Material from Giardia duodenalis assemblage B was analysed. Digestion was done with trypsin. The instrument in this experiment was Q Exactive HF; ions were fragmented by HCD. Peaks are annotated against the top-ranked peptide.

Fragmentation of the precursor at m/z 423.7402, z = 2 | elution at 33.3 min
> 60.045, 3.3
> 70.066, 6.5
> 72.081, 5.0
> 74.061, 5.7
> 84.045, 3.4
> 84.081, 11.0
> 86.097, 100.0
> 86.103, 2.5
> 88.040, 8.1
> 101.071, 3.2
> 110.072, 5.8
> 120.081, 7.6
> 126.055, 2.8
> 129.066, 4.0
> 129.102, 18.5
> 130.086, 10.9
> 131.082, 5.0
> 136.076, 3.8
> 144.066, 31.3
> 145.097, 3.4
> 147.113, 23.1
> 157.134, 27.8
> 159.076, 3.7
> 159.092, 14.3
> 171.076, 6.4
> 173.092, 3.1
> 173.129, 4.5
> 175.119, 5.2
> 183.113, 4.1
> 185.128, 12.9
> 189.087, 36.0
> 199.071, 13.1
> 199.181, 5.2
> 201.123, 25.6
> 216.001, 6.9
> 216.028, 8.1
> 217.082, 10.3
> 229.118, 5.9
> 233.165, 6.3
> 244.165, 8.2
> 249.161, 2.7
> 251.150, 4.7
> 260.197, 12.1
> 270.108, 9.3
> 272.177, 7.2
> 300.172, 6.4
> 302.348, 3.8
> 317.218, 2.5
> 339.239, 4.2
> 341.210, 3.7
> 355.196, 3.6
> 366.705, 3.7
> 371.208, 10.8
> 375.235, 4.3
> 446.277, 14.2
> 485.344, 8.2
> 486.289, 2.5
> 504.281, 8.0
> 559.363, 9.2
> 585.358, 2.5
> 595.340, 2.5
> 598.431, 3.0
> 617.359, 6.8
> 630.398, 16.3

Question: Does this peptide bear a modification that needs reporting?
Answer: No reportable modification.

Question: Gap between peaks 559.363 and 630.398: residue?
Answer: The spacing comes out at 71.035. That corresponds to alanine (A), residue mass 71.037.

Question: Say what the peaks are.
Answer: 147.113 y1+ +K; 260.197 y2+ +L; 446.277 y3+ +W; 559.363 y4+ +I; 630.398 y5+ +A; 217.082 b2+ +DT; 129.102 y1-H2O+; 130.086 y1-NH3+; 199.071 b2-H2O+; 270.108 b3-H2O+; 88.040 a1+; 189.087 a2+; 145.097 TA-CO internal; 157.134 AI-CO internal; 173.092 TA internal; 185.128 AI internal; 272.177 IW-CO internal; 300.172 IW internal; 371.208 AIW internal; 74.061 imm(T); 84.081 imm(K-NH3); 86.097 imm(L/I); 159.092 imm(W)

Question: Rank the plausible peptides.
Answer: DTAIWLK, probability 99%

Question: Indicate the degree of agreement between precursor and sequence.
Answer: m/z (calc) = 423.7396; error = +1.3 ppm.

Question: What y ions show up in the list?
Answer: y1, y2, y3, y4 and y5.

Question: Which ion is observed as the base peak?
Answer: Assignment for m/z 86.097: imm(L/I), i.e. the immonium ion of leucine or isoleucine.